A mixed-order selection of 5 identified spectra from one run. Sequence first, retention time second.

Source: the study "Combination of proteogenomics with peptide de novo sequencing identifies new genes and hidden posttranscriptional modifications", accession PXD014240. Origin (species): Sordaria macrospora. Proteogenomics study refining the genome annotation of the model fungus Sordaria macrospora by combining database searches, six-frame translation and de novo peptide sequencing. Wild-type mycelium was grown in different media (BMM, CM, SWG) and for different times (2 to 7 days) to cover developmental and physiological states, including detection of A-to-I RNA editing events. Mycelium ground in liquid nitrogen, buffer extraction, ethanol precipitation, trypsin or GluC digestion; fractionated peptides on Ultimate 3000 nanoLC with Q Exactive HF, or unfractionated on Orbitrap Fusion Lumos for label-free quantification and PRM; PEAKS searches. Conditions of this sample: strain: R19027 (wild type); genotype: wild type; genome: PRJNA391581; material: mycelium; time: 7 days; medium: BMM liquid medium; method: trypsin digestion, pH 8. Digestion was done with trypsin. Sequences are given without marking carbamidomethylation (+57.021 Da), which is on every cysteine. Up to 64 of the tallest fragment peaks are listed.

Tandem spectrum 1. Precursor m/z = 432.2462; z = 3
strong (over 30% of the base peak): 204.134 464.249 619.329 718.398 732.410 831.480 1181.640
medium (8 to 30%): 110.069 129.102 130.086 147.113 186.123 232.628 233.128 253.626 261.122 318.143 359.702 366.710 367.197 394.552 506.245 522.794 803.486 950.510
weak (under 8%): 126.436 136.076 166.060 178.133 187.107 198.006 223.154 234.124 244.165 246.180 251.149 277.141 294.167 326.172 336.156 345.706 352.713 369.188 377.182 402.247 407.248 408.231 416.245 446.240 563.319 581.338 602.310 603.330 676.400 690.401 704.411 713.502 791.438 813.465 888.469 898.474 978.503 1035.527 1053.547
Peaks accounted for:
619.329	b5+
464.249	y4+
1181.640	y10+
732.410	b6+
204.134	y2+
831.480	b7+
129.102	y1-H2O+
233.128	internal-PY-CO
367.197	y3+
147.113	y1+
506.245	internal-HRPD
318.143	internal-PYG
394.552	y10+++
130.086	y1-NH3+
366.710	b6++
261.122	internal-PY
522.794	y9++
232.628	y4++
186.123	y2-H2O+
803.486	a7+
110.069	immonium H
294.167	internal-HR
251.149	b2+
416.245	b7++
446.240	y4-H2O+
136.076	immonium Y
187.107	y2-NH3+
676.400	y6+
407.248	b3+
563.319	y5+
813.465	b7-H2O+
223.154	a2+
326.172	internal-PDL
369.188	internal-RPD
Match: IHRPDLVPYGK - firm, 99%
Eluted at 22.0 min

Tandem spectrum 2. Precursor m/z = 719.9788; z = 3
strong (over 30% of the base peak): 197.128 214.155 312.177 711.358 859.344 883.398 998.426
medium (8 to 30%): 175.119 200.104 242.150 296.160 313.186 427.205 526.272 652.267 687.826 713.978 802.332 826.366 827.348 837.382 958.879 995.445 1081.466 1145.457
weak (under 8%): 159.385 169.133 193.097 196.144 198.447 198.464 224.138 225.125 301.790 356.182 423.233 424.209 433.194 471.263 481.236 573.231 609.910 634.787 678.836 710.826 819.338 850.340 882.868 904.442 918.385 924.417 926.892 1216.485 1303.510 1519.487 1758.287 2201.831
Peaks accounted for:
312.177	y2+
883.398	y8+
214.155	a2+
711.358	y6+
998.426	y9+
859.344	y17++
958.879	y19++
242.150	b2+
200.104	internal-AQ
427.205	y3+
995.445	b11-H2O+
175.119	y1+
296.160	b3-NH3+
1081.466	y10-CH4SO+
526.272	y4+
313.186	b3+
827.348	y17-CH4SO++
652.267	y12++
1145.457	y10+
826.366	y7+
802.332	y15++
837.382	b9-H2O+
713.978	precursor-H2O+++
926.892	y19-CH4SO++
1303.510	y12+
224.138	b2-H2O+
573.231	y10++
423.233	b4-H2O+
225.125	b2-NH3+
1216.485	y11+
850.340	y17-H2O++
924.417	b10-H2O+
433.194	y8-H2O++
356.182	y6++
481.236	b5-NH3+
Match: QLAQGGGQDSAM[+15.9949]N[+0.9840]GDGQVDHR - firm, 99%
Eluted at 9.5 min

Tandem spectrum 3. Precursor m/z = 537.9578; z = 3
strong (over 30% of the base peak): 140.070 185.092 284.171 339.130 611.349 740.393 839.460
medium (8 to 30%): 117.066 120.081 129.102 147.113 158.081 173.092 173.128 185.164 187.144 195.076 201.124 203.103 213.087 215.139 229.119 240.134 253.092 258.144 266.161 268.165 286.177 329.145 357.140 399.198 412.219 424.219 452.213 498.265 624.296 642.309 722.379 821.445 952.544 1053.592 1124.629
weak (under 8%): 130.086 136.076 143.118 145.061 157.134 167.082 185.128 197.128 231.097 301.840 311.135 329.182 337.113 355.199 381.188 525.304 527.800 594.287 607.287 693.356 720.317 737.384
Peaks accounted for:
839.460	y7+
740.393	y6+
284.171	y2+
611.349	y5+
498.265	y4+
952.544	y8+
268.165	internal-LAT-H2O
213.087	b2-H2O+
187.144	internal-TI-CO
357.140	b4-H2O+
1124.629	y10+
722.379	y6-H2O+
117.066	internal-GS-CO
399.198	y3+
1053.592	y9+
215.139	internal-TI
266.161	y2-H2O+
240.134	internal-GSL-H2O
201.124	internal-SL
173.128	internal-SL-CO
286.177	internal-LAT
203.103	a2+
642.309	b7-H2O+
147.113	y1+
173.092	internal-AT
129.102	y1-H2O+
253.092	internal-DH
258.144	internal-GSL
821.445	y7-H2O+
229.119	internal-VE
381.188	y3-H2O+
145.061	internal-GS
157.134	internal-LA-CO
185.128	internal-LA
130.086	y1-NH3+
197.128	internal-TI-H2O
329.182	internal-GSLA
231.097	b2+
Match: ETGSLATIVEIVDHK - firm, 99%
Eluted at 69.4 min

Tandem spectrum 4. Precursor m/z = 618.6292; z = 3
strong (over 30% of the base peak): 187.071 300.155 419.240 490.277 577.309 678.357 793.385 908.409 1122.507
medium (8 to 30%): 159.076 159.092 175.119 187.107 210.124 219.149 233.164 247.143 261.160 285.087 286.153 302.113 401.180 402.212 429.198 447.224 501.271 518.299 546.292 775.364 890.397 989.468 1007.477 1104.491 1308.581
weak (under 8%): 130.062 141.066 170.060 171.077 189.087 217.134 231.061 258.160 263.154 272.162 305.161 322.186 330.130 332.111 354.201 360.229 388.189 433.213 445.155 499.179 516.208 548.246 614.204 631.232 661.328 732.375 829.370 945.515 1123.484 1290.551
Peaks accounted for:
419.240	y3+
577.309	y5+
908.409	y8+
678.357	y6+
490.277	y4+
300.155	b3+
793.385	y7+
187.071	b2+
1122.507	y10+
159.092	immonium W
302.113	internal-WD
1007.477	y9+
402.212	y3-NH3+
401.180	internal-VWD
890.397	y8-H2O+
175.119	y1+
1104.491	y10-H2O+
261.160	internal-LF
159.076	a2+
447.224	b4+
219.149	internal-FV-CO
989.468	y9-H2O+
1308.581	y11+
210.124	y3++
233.164	internal-LF-CO
546.292	b5+
518.299	a5+
286.153	internal-VW
247.143	internal-FV
272.162	a3+
548.246	internal-FVWD
516.208	internal-WDVN[+0.9840]
231.061	internal-N[+0.9840]D
360.229	internal-LFV
330.130	internal-DVN[+0.9840]
189.087	internal-TS
388.189	y7-H2O++
258.160	internal-VW-CO
322.186	y2+
171.077	internal-TS-H2O
732.375	b6+
332.111	internal-N[+0.9840]DT
661.328	y6-NH3+
445.155	internal-DVN[+0.9840]D
305.161	y2-NH3+
Match: GELFVWDVN[+0.9840]DTSAPFR - firm, 99%
Eluted at 87.2 min

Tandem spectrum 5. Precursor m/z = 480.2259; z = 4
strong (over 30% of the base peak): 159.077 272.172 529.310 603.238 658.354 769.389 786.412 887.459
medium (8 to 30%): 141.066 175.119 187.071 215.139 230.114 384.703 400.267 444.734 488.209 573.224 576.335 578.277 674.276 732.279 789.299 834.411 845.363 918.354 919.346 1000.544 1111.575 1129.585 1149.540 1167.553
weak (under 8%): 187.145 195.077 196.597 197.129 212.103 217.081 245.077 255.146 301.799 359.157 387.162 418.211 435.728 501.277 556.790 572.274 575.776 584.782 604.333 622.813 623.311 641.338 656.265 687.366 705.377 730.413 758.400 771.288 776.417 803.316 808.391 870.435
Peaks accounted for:
887.459	y7+
272.172	y2+
658.354	y5+
159.077	a2+
786.412	y6+
769.389	y6-NH3+
529.310	y4+
789.299	b7+
1000.544	y8+
400.267	y3+
230.114	internal-TQ
175.119	y1+
1111.575	y9-H2O+
187.071	b2+
674.276	b6+
215.139	internal-IT
573.224	b5+
488.209	internal-DRDT
384.703	y6-H2O++
1129.585	y9+
245.077	internal-DE
197.129	internal-IT-H2O
771.288	b7-H2O+
217.081	internal-DT
870.435	y7-NH3+
656.265	b6-H2O+
255.146	y2-NH3+
359.157	internal-TQE
212.103	internal-TQ-H2O
187.145	internal-IT-CO
387.162	internal-DRD
622.813	y10++
Match: DADRDTDEITQEEKPR - firm, 99%
Eluted at 13.1 min